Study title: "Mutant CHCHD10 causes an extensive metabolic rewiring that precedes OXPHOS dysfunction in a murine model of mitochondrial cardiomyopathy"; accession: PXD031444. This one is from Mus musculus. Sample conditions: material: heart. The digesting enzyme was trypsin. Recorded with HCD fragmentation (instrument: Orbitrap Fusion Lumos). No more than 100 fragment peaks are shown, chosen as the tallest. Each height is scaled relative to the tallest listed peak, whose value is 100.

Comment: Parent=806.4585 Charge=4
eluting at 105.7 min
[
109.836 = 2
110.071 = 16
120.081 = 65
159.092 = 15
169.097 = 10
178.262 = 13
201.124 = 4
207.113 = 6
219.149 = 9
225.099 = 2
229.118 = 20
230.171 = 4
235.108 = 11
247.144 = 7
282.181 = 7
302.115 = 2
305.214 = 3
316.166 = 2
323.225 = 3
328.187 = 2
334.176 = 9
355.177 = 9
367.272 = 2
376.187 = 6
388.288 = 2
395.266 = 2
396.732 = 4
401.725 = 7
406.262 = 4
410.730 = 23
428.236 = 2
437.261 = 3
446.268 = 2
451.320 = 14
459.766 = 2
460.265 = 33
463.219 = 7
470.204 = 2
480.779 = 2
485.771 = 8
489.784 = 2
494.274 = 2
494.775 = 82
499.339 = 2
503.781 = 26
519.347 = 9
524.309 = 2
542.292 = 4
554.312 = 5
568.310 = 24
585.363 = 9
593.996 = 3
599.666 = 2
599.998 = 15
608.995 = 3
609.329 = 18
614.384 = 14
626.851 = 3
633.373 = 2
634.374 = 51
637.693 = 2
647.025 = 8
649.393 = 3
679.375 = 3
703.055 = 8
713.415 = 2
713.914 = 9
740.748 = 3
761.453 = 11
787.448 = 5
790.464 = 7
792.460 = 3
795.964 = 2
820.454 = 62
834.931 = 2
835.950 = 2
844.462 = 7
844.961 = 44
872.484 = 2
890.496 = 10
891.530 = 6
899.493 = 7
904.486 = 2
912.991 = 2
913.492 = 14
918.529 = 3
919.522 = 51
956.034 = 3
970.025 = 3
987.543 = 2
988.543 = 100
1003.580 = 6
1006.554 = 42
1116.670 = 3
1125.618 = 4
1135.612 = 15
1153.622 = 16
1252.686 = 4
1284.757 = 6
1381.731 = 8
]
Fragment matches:
120.081 immonium F
634.374 y8-17^2
844.961 b9^2
609.329 b10^3
110.071 immonium H
451.320 y1
913.492 b10^2
614.384 y2
761.453 y3
890.496 y4
713.914 b7^2
585.363 b5^2
647.025 b11^3
703.055 b13^3
282.181 int(LPA)
1284.757 y8
1003.580 y5
787.448 b8^2
649.393 b6^2
305.214 tag ion
679.375 b12^3
740.748 b14^3
970.025 b11^2
1116.670 y6
904.486 b10-18^2
499.339 b3^2
524.309 int(PALLE)
835.950 b9-18^2
872.484 y4-18
395.266 int(LPAL)
599.666 y12^3
Likeliest peptide: (+304.21)-FK(+304.21)IGDQEFDHLPALLEFYK(+304.21)
Est. probability: 99%
Modified residues: a TMTpro tag on the N-terminus, a TMTpro tag on K2 and a TMTpro tag on K19
Calculated monoisotopic mass: 3221.7947 Da
Bond coverage: 15 of 18
Order taken from the database: F1-I3, G4-D5